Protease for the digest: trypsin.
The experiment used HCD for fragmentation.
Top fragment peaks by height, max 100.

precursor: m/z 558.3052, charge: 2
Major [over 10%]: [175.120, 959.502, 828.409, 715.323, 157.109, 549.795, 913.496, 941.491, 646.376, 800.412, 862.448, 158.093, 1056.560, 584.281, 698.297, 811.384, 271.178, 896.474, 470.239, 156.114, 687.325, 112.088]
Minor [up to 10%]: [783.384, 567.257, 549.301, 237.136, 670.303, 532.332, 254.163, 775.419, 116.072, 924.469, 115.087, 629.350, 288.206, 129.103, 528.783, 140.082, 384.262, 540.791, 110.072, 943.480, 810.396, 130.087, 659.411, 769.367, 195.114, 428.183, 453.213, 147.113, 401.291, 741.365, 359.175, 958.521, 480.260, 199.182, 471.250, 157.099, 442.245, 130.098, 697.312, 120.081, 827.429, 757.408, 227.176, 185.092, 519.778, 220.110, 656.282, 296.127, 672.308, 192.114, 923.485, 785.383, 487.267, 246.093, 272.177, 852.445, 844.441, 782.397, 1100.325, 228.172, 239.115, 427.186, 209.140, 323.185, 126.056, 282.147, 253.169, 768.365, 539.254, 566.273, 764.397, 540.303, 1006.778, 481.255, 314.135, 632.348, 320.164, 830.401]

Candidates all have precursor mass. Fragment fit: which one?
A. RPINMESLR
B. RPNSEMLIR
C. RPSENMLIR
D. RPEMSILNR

C = RPSENMLIR.

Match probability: 99%
Identified fragments:
112.088,Imm-R-NH3
157.099,int. PS-CO
157.109,y1-H2O
158.093,y1-NH3
175.120,y1
185.092,int. PS
199.182,int. LI-CO
227.176,int. LI
237.136,b2-NH3
246.093,int. NM
254.163,b2
271.178,y2-NH3
288.206,y2
296.127,int. PSE-H2O
314.135,int. PSE
323.185,b3-H2O
359.175,int. NML
384.262,y3-NH3
401.291,y3
428.183,int. PSEN
442.245,a4
453.213,b4-NH3
470.239,b4
471.250,b8++
480.260,y8++
532.332,y4
549.301,parent-H2O++
549.795,parent-NH3++
566.273,b5-H2O
567.257,b5-NH3
584.281,b5
629.350,y5-NH3
646.376,y5
672.308,int. PSENML
687.325,a6
697.312,b6-H2O
698.297,b6-NH3
715.323,b6
757.408,y6-H2O
775.419,y6
800.412,a7
810.396,b7-H2O
811.384,b7-NH3
828.409,b7
844.441,y7-H2O
862.448,y7
913.496,a8
923.485,b8-H2O
924.469,b8-NH3
941.491,b8
959.502,y8